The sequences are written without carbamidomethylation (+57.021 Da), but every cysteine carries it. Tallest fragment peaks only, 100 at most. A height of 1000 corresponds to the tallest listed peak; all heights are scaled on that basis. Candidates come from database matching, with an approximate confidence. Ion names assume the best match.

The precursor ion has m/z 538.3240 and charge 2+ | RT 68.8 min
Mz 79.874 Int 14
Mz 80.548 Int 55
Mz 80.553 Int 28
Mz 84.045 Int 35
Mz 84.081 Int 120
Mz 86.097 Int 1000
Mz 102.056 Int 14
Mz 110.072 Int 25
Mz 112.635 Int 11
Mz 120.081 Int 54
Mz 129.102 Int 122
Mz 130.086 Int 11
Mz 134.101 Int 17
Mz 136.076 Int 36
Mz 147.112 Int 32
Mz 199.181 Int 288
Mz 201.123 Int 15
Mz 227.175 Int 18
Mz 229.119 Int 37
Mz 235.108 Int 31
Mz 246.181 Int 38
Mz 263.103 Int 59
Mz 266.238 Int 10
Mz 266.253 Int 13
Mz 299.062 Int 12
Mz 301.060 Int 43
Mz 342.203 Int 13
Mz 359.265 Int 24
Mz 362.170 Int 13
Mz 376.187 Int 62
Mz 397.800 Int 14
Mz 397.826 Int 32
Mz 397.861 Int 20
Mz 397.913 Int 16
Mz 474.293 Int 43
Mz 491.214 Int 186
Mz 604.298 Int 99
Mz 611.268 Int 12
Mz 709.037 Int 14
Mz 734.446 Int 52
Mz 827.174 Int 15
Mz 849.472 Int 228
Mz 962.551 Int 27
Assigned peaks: 86.10 -> L/I immonium | 199.18 -> a2 | 849.47 -> y7 | 491.21 -> internal DFID | 129.10 -> y1-H2O | 84.08 -> K-NH3 immonium | 376.19 -> internal IDF | 263.10 -> internal DF | 120.08 -> F immonium | 734.45 -> y6 | 474.29 -> y4 | 246.18 -> y2 | 229.12 -> internal ID | 147.11 -> y1 | 235.11 -> internal DF-CO | 962.55 -> y8 | 359.27 -> y3 | 227.18 -> b2 | 201.12 -> internal ID-CO | 342.20 -> b3 | 130.09 -> y1-NH3
Rank 1: IIDFIDIVK
Conf.: secure
Modifications: none | Formula: C52H86N10O14 | Theoretical neutral mass: 1074.6325 Da | Mass error: +0.9 ppm | Matched intensity: 82% | Bond coverage: 7 of 8 | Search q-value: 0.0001 | Order taken from the database: F4-I5

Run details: The sample was sourced from Schistosoma mansoni. Sample conditions: material: esophageal fragment; time: adult, 45 days after mouse infection. The protease here was trypsin.